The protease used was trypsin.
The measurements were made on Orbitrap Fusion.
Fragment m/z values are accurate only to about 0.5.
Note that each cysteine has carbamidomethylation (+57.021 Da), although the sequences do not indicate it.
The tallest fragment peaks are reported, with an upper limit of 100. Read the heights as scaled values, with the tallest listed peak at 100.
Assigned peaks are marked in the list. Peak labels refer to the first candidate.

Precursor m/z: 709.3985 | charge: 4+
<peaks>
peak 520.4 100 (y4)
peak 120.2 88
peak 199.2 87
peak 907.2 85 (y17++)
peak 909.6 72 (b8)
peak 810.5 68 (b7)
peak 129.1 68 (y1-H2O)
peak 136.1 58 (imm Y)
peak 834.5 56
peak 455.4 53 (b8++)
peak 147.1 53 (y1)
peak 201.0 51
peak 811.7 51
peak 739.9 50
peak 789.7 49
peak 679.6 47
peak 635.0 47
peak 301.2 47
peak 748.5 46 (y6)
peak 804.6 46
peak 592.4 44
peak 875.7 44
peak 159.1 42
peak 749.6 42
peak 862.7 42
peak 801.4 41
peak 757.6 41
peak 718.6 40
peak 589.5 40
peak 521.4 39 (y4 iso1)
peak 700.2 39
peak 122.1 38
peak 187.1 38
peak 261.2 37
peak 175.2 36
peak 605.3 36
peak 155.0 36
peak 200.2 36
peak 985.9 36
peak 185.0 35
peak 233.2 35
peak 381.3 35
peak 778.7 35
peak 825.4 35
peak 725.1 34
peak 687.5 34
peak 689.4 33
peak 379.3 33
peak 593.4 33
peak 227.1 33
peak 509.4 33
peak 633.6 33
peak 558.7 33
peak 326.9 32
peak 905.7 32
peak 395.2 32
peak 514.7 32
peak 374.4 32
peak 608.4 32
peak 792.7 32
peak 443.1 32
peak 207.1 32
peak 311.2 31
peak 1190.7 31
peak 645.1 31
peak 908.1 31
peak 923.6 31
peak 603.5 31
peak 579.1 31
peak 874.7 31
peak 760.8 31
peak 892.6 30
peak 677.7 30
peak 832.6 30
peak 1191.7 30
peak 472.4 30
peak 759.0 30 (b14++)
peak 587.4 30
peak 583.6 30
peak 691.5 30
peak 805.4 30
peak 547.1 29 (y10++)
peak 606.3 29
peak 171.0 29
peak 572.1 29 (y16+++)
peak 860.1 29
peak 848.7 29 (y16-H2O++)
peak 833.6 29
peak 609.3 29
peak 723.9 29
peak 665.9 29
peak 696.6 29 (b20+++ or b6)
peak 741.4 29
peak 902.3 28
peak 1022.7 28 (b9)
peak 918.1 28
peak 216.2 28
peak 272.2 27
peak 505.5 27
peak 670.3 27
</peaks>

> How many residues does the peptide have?
Peptide length = 26 residues.

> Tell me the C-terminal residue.
Lysine [K].

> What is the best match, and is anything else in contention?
{"ERPIISNVIVSGNHIIASSVLDPYLK": 0.99}

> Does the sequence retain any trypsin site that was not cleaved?
The peptide contains none.

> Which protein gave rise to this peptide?
Outer membrane protein assembly factor BamA (bamA, P57331), residues 90 to 115.

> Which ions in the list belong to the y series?
y1, y4, y6, y10, y16 and y17.

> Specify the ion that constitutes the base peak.
m/z 520.4 is assigned as y4, that is, the last 4 residues (PYLK), charge 1+.